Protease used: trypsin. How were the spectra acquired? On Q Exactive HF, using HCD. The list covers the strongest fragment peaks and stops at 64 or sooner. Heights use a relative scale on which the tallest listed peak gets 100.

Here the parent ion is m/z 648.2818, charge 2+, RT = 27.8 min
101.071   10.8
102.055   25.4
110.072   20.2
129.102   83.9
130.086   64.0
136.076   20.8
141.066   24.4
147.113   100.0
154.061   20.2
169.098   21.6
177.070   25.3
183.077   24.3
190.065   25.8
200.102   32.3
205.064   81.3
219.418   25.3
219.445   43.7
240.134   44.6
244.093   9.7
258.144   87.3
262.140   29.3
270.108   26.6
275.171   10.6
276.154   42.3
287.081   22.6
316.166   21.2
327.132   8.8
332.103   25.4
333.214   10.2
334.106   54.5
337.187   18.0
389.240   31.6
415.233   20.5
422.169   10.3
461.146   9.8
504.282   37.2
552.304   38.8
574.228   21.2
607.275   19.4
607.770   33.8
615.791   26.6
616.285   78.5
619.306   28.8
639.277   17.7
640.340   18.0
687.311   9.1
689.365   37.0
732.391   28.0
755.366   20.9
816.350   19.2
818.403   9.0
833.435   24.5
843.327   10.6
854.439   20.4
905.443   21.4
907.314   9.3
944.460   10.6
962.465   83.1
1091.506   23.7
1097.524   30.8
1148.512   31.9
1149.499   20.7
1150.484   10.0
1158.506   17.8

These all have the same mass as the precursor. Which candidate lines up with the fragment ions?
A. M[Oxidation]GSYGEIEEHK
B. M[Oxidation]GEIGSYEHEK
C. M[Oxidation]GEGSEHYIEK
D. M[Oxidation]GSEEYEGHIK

Select C (M[Oxidation]GEGSEHYIEK).

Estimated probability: 99%
Interpreted peaks:
mz,ion
147.11,y1
258.14,y2-H2O
129.10,y1-H2O
962.47,y8
205.06,b2
616.29,p-CH4SO++
130.09,y1-NH3
334.11,b3
276.15,y2
552.30,y4
689.37,y5
1148.51,y10
389.24,y3
270.11,b3-CH4SO
102.06,immonium E
177.07,a2
141.07,b2-CH4SO
1091.51,y9
905.44,y7
136.08,immonium Y
110.07,immonium H
639.28,p-H2O++
843.33,b8-CH4SO
944.46,y8-H2O
244.09,GEG internal
907.31,b8
818.40,y6
327.13,b4-CH4SO